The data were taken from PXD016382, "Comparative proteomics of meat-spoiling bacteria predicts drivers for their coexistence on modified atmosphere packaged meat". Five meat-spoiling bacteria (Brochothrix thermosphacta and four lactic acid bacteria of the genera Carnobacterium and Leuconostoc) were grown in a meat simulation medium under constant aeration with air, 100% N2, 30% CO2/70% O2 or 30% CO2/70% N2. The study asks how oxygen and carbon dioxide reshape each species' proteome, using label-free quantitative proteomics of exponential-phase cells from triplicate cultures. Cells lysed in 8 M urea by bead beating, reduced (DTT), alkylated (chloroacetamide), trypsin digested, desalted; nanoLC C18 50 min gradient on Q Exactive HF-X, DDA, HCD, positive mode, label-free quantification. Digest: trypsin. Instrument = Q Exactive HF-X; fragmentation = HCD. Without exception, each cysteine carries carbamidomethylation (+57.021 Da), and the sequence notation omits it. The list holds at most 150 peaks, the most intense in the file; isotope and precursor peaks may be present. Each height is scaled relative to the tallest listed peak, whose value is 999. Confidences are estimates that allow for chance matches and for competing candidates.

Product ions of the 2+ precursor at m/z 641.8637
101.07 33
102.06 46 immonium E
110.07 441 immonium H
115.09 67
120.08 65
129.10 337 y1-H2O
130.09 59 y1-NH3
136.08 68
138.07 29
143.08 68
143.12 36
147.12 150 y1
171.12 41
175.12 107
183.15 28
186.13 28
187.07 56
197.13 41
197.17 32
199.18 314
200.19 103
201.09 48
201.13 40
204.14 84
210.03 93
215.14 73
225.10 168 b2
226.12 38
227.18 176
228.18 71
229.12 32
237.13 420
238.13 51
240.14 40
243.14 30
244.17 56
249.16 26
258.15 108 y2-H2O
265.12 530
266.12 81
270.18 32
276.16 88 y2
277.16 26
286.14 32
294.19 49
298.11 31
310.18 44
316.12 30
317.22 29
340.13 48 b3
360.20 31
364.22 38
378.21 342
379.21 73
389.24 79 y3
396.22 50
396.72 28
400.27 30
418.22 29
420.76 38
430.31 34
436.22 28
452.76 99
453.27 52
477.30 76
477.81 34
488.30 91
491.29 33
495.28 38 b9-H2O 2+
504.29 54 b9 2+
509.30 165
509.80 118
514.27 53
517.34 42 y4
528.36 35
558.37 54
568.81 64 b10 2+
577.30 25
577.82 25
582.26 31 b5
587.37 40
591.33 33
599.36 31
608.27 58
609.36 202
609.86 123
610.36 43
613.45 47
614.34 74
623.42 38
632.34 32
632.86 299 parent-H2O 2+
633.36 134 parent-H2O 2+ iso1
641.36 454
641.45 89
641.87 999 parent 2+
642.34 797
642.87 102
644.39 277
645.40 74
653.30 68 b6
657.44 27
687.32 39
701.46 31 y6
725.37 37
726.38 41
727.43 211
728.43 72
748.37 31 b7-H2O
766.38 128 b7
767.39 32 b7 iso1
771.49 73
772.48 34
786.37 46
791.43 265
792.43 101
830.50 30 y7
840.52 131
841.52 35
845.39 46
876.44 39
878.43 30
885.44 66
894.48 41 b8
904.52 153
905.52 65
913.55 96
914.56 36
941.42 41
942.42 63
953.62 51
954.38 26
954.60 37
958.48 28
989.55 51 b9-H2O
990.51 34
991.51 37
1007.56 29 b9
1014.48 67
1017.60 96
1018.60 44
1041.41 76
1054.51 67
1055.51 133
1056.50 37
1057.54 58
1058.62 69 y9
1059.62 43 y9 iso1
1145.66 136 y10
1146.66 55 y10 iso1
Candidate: HSDLEALKIEK - firm
Calculated mass: 1281.6929 Da; Matched intensity: 28%; Bond coverage: 10 of 10; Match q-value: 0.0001; Protein's organism: Brochothrix thermosphacta; Residues the ladder does not order: none